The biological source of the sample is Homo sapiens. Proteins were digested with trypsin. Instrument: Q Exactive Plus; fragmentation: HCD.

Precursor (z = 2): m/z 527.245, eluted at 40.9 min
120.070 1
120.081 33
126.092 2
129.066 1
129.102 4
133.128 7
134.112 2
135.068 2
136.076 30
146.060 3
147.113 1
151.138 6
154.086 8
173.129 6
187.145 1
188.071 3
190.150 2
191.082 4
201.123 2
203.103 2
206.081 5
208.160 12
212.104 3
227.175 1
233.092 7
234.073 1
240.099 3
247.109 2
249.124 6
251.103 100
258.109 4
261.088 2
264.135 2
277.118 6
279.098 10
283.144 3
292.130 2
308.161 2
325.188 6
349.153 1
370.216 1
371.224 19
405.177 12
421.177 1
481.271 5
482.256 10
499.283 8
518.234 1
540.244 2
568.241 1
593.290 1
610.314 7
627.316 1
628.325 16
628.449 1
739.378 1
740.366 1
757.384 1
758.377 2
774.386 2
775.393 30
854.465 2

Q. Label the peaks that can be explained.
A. immonium F (120.081) | y1-H2O (133.128) | y1-NH3 (134.112) | immonium Y (136.076) | y1 (151.138) | y2-H2O (190.150) | y2 (208.160) | int(EQ-H2O) (240.099) | int(FE-CO) (249.124) | a2 (251.103) | int(EQ) (258.109) | b2-H2O (261.088) | int(QY-CO) (264.135) | int(FE) (277.118) | b2 (279.098) | int(QY) (292.130) | int(QYG) (349.153) | y3 (371.224) | int(FEQ) (405.177) | y4-H2O (481.271) | y4-NH3 (482.256) | y4 (499.283) | int(YFEQ) (568.241) | y5-H2O (610.314) | y5 (628.325) | y6-H2O (757.384) | y6 (775.393)

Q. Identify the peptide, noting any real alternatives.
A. DYFEQYGK(+4.03)
Estimated probability: 0.99
Also possible: none found

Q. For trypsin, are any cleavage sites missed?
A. No site was missed.

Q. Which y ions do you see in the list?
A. y1, y2, y3, y4, y5 and y6.

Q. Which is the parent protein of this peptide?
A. Heterogeneous nuclear ribonucleoprotein A1 (HNRNPA1, P09651), residues 123 to 130; the same sequence is also encoded elsewhere (other genes: 2).

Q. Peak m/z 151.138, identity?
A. The signal at m/z 151.138 corresponds to y1, namely the last residue (K), charge 1+.